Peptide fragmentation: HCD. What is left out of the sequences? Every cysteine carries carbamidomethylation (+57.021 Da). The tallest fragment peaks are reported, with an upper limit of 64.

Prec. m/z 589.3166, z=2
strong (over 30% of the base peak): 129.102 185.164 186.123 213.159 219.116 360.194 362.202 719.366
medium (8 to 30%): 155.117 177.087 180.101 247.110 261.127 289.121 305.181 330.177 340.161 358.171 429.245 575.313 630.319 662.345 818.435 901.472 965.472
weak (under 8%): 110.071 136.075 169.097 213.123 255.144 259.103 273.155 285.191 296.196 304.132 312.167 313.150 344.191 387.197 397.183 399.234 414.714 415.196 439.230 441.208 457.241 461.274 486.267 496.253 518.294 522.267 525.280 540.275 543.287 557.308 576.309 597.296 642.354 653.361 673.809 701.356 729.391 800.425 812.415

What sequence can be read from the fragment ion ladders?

For precursor m/z 589.3166 and charge 2+: neutral mass 1176.619 Da.

y series (read from the C-terminus; start 19.018, water plus a proton):
y2 177.087: +158.069 = possibly A + S, or G + T (order not shown)
y3 305.181: +128.094 = K
y4 362.202: +57.021 = G
y5 461.274: +99.072 = V
y6 518.294: +57.020 = G
y7 575.313: +57.019 = G
y8 662.345: +87.032 = S
y9 719.366: +57.021 = G
y10 818.435: +99.069 = V
y11 965.472: +147.037 = M(+15.99)
Last y ion to MH+: 212.15 = possibly L/I + V (order not shown)

b ladder, read from the N-terminal end, beginning with a proton (1.007):
b2 213.159: +212.152 = possibly L/I + V (order not shown)
b3 360.194: +147.035 = M(+15.99)

Combined: {212.152}M[+15.9949]VGSGGVGK{158.069}. These steps give only the mass of each gap.

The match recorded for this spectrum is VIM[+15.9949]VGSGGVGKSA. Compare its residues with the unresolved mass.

- VI: calculated 212.152, observed 212.152
- SA: calculated 158.069, observed 158.069
Peptide mass: 1176.617 Da (calculated).

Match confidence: 99%
Annotation: 177.087 y2 | 185.164 a2 | 186.123 int GK | 213.159 b2 | 219.116 int M[+15.9949]V-CO | 247.110 int M[+15.9949]V | 255.144 int GKS-H2O | 259.103 int GSGG | 261.127 int IM[+15.9949] | 273.155 int GKS | 285.191 int VGK | 296.196 b3-CH4SO | 304.132 int M[+15.9949]VG | 305.181 y3 | 344.191 y4-H2O | 360.194 b3 | 362.202 y4 | 461.274 y5 | 518.294 y6 | 557.308 y7-H2O | 575.313 y7 | 653.361 b8-CH4SO | 662.345 y8 | 701.356 y9-H2O | 719.366 y9 | 800.425 y10-H2O | 818.435 y10 | 901.472 y11-CH4SO | 965.472 y11